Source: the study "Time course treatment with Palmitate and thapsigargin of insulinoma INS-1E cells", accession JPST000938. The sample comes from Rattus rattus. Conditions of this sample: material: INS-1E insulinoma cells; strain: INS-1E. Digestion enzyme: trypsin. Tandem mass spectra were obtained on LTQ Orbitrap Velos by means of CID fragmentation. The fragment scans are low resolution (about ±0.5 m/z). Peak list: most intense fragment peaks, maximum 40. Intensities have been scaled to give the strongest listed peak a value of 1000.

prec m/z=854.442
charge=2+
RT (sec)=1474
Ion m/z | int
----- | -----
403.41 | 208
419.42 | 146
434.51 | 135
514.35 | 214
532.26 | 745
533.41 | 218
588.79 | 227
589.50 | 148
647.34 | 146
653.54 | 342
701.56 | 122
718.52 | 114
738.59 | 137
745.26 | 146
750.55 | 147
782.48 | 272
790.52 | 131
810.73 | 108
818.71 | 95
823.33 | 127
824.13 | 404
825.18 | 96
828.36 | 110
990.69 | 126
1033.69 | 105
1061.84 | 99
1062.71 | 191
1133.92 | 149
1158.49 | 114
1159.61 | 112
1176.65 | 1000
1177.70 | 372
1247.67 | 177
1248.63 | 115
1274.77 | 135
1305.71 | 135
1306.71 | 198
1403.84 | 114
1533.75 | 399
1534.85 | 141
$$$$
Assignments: 403.41: y3; 514.35: b2-H2O or y4-H2O; 532.26: y4 or b2; 588.79: y10²⁺ or b8²⁺; 589.50: b3; 647.34: y5; 653.54: b9²⁺; 701.56: b4-NH3; 718.52: b4; 990.69: y8; 1061.84: b7; 1158.49: y10-H2O or b8-H2O; 1176.65: y10 or b8; 1247.67: y11; 1248.63: y11 iso1; 1305.71: b9; 1533.75: b11; 1534.85: b11 iso1
Call: (+304.21)-RAGELTEDEVER
P(correct): 99%
PTMs: an iTRAQ 8-plex tag on the N-terminus
Explained intensity: 56%
Bonds covered: 6 of 11
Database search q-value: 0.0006
Neutral mass: 1706.869 Da
Order not shown by the fragments: A2-G3, L5-E7, D8-E9, V10-E11